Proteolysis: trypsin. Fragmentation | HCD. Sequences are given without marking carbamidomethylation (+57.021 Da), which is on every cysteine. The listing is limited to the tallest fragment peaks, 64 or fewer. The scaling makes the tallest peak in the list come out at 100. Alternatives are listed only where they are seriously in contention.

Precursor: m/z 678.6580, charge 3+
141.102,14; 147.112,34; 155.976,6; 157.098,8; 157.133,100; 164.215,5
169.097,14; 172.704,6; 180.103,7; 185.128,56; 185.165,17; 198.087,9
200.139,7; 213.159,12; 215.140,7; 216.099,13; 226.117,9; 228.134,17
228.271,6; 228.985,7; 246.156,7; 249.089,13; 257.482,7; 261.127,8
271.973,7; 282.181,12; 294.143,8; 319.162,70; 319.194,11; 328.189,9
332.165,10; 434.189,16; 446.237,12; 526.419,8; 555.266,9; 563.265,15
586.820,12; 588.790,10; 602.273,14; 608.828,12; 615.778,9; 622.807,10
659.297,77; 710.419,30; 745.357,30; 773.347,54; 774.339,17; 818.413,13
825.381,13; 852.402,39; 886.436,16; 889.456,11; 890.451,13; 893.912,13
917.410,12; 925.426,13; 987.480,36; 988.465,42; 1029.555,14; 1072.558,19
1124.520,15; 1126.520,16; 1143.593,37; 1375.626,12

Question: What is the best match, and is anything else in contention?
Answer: ALM[+15.9949]TNLSYHTLNGPADGDK (confident, 99%)

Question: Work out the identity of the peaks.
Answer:
141.102,internal PA-CO
147.112,y(1)
157.133,a(2)
169.097,internal PA
185.128,b(2)
198.087,internal TN-H2O
200.139,internal NL-CO
215.140,internal TL
216.099,internal TN
226.117,internal GPA
228.134,internal NL
249.089,internal M[+15.9949]T
261.127,internal LM[+15.9949]
319.162,y(3)
332.165,b(3)
434.189,y(4)
602.273,y(6)
622.807,b(11)-NH3²⁺
659.297,y(7)
773.347,y(8)
886.436,y(9)
925.426,y(17)²⁺
987.480,y(10)
1124.520,y(11)

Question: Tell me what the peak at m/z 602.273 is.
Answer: That's y(6) at m/z 602.273, in other words the last 6 residues (PADGDK), charge 1+.

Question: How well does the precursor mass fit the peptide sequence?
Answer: The theoretical m/z is 678.6581, which gives an error of -0.1 ppm.

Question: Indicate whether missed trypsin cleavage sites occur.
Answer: None.